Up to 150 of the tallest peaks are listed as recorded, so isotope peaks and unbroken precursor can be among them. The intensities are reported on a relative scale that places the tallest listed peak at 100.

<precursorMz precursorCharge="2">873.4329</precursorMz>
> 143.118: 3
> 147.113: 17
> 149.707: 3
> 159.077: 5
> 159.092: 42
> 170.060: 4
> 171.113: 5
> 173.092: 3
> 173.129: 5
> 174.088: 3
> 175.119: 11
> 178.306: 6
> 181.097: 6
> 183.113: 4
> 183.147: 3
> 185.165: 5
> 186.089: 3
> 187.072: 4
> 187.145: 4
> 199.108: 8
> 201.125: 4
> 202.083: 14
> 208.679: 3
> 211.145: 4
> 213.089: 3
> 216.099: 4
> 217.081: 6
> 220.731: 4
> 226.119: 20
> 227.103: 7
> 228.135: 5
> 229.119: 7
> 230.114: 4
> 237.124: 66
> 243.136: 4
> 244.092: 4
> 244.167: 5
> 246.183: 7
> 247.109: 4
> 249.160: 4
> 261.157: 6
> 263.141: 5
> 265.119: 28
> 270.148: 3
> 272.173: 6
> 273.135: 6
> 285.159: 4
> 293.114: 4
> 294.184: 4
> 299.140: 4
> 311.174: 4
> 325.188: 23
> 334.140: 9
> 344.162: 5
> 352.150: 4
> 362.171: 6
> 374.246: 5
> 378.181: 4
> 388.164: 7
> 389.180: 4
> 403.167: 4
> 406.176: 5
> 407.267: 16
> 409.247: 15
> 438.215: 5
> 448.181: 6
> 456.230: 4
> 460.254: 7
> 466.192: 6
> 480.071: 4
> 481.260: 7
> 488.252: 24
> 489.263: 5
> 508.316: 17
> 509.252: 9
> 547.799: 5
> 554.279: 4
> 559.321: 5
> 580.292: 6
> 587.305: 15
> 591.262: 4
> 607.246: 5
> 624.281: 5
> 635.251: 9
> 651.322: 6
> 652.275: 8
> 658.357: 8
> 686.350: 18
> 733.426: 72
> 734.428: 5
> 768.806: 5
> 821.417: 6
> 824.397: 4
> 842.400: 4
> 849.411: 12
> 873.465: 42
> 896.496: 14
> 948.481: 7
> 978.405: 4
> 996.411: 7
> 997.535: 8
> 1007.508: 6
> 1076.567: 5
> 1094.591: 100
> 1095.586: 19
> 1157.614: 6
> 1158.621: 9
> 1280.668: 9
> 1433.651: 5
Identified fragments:
- y1, 147.113
- imm(W), 159.092
- internal PT-CO, 171.113
- internal SN-CO, 174.088
- internal PT-H2O, 181.097
- internal PT, 199.108
- internal SN, 202.083
- internal PQ, 226.119
- internal QV, 228.135
- a2, 237.124
- y2, 246.183
- b2-H2O, 247.109
- internal VY, 263.141
- b2, 265.119
- internal PQV, 325.188
- b3-H2O, 334.140
- internal PTY-H2O, 344.162
- b3, 352.150
- internal PTY, 362.171
- internal SNW, 388.164
- internal YPQ, 389.180
- y3, 409.247
- b4-H2O, 448.181
- b4, 466.192
- internal YPQV, 488.252
- y4, 508.316
- y9^2, 547.799
- a5, 624.281
- b5-NH3, 635.251
- b5, 652.275
- internal PTYPQV, 686.350
- y6, 733.426
- y6+i, 734.428
- y7, 896.496
- b8-NH3, 996.411
- y8, 997.535
- y9-H2O, 1076.567
- y9, 1094.591
- y9+i, 1095.586
- y10, 1280.668
Sequence: TYSNWPTYPQVYVK
Match confidence: very strong
Next best: none found
Modifications: none
Chemical formula: C84H116N18O23
Calculated monoisotopic mass: 1744.8461 Da
Mass error: +3.0 ppm
Matched intensity: 61%
Bond coverage: 11 of 13
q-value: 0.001
Observed mass: 1744.851 Da
Residues whose order the peaks leave open: T1-Y2, P9-Q10

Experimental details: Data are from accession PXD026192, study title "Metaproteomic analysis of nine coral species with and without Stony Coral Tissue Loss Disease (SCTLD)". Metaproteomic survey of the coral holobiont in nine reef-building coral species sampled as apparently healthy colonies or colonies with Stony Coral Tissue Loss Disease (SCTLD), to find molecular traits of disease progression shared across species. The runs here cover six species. Experimental condition: organism: Pseudodiploria strigosa; material: coral nubbin (tissue with skeleton). For digestion, trypsin was used. Instrument of acquisition: Orbitrap Fusion Lumos.